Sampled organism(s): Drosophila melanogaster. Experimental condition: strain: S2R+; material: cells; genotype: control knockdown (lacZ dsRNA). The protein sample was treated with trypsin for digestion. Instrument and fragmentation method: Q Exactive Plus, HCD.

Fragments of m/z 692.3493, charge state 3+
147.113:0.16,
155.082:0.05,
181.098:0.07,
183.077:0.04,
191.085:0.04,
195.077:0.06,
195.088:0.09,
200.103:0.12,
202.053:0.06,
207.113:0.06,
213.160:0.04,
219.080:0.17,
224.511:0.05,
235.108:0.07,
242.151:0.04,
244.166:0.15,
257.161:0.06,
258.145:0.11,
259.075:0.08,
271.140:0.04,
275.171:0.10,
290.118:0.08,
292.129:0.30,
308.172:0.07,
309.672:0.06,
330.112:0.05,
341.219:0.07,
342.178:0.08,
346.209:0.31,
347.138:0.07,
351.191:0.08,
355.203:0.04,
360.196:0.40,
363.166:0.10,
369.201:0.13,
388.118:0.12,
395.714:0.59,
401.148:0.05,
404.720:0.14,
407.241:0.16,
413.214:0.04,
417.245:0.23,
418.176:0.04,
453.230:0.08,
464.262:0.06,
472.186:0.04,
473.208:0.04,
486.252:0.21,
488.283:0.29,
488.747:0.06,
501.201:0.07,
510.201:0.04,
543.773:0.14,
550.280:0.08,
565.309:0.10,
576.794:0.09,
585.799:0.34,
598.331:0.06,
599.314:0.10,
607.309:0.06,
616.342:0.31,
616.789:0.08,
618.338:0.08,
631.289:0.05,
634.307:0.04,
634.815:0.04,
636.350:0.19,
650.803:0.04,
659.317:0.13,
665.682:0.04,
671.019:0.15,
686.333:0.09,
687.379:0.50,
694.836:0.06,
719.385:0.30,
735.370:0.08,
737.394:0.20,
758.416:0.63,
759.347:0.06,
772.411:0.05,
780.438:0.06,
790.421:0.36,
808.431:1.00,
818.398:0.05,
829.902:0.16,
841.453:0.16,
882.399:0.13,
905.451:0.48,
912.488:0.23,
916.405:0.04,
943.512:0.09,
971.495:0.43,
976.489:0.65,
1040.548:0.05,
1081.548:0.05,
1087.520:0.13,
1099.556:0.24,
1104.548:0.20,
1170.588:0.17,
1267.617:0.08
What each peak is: 147.113 = y1 +K, 275.171 = y2 +Q, 346.209 = y3 +A, 417.245 = y4 +A, 488.283 = y5 +A, 616.342 = y6 +Q, 687.379 = y7 +A, 758.416 = y8 +A, 905.451 = y9 +M[Oxidation], 453.230 = y9 2+, 976.489 = y10 +A, 488.747 = y10 2+, 1104.548 = y11 +Q, 1267.617 = y12 +Y, 634.307 = y12 2+, 195.088 = b2 +HG, 308.172 = b3 +L, 407.241 = b4 +V, 464.262 = b5 +G, 565.309 = b6 +T, 636.350 = b7 +A, 737.394 = b8 +T, 369.201 = b8 2+, 808.431 = b9 +A, 404.720 = b9 2+, 971.495 = b10 +Y, 486.252 = b10 2+, 1099.556 = b11 +Q, 550.280 = b11 2+, 1170.588 = b12 +A, 585.799 = b12 2+, 659.317 = b13 2+ +M[Oxidation], 694.836 = b14 2+ +A, 829.902 = b17 2+ +AQA, 257.161 = y2-H2O, 258.145 = y2-NH3, 599.314 = y6-NH3, 841.453 = y9-CH4SO, 912.488 = y10-CH4SO, 1040.548 = y11-CH4SO, 1087.520 = y11-NH3, 618.338 = b7-H2O, 309.672 = b7-H2O 2+, 719.385 = b8-H2O, 360.196 = b8-H2O 2+, 790.421 = b9-H2O, 395.714 = b9-H2O 2+, 1081.548 = b11-H2O, 576.794 = b12-H2O 2+, 650.803 = b13-NH3 2+, 780.438 = a9, 671.019 = parent-CH4SO 3+, 191.085 = internal AM[Oxidation]-CO, 200.103 = internal QA, 207.113 = internal AY-CO, 213.160 = internal LV, 219.080 = internal AM[Oxidation], 235.108 = internal AY, 271.140 = internal AAQ, 290.118 = internal AM[Oxidation]A, 292.129 = internal YQ, 342.178 = internal AAQA, 347.138 = internal QAM[Oxidation], 363.166 = internal AYQ, 418.176 = internal QAM[Oxidation]A, 510.201 = internal YQAM[Oxidation], 634.815 = y12 2+ isotope
Sequences that fit:
1. HGLVGTATAYQAM[Oxidation]AAQAAAQK - 99%
Elemental formula: C88H143N27O29S
Calculated monoisotopic mass: 2074.0266 Da
Backbone bonds with an ion: 19 of 20
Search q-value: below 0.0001
Precursor neutral mass: 2074.026 Da